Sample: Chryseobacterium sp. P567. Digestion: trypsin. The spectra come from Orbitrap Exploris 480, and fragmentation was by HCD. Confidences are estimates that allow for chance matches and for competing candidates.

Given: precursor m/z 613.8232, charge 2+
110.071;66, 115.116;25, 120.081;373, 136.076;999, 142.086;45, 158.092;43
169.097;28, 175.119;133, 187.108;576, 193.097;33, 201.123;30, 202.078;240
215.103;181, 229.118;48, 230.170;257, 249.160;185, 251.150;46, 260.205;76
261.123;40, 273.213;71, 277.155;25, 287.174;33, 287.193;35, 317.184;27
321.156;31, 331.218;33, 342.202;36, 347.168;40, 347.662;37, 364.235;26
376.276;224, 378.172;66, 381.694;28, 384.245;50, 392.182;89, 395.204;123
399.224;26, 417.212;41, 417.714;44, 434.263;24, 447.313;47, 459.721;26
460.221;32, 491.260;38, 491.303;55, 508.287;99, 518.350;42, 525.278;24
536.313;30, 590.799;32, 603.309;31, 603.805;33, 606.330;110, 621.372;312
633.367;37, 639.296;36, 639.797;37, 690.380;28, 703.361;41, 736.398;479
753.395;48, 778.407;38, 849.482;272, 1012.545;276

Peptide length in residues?
Peptide length = 10 residues.

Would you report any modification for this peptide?
Negative.

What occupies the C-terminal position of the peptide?
Arginine (R)

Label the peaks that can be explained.
imm Y 136.08
y1-NH3 158.09
y1 175.12
a2 187.11
int ID-CO 201.12
b2 215.10
int ID 229.12
int YI-CO 249.16
int YI 277.16
y2-NH3 321.16
int IDL 342.20
int YID 392.18
y3 395.20
int DLLG 399.22
y4 508.29
y5 621.37
y6 736.40
y7 849.48
y8 1012.55

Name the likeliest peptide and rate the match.
DVYIDLLGYR (confidence 99%)

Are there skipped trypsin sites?
None were missed.